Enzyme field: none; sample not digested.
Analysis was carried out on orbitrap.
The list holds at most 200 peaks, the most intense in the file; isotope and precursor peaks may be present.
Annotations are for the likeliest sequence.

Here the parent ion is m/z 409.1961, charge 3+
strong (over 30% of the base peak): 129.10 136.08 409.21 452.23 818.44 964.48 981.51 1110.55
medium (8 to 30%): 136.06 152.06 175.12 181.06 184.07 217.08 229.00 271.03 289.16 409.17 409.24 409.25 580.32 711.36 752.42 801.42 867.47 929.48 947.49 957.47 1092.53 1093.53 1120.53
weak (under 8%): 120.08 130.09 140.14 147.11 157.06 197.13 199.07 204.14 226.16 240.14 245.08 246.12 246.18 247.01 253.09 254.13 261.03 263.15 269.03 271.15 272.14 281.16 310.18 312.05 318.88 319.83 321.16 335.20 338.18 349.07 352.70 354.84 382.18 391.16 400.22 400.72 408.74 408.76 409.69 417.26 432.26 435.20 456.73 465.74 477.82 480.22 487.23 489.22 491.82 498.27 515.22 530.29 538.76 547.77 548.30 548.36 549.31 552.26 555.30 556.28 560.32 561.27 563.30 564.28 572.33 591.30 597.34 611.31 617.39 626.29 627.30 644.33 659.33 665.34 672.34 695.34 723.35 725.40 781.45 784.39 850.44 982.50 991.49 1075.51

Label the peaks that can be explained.
y2 +RY = 338.18, y3 +N = 452.23, y4 +K = 580.32, y5 +M = 711.36, y6 +R = 867.47, y7 +N = 981.51, y8 +E = 1110.55, b2 +DE = 245.08, b4 +NR = 515.22, y2-NH3 = 321.16, y3-NH3 = 435.20, y4-NH3 = 563.30, y6-NH3 = 850.44, y7-NH3 = 964.48, a2 = 217.08, a4 = 487.23, internal NRMK = 530.29, imm. Y = 136.08, y7 iso1 = 982.50

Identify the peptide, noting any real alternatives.
DENRMKNRY (99%)

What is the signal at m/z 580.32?
The annotation at m/z 580.32 is y4, which stands for the last 4 residues (KNRY), charge 1+.

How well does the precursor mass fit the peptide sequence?
m/z calculated: 409.1963. Resulting error: -0.4 ppm.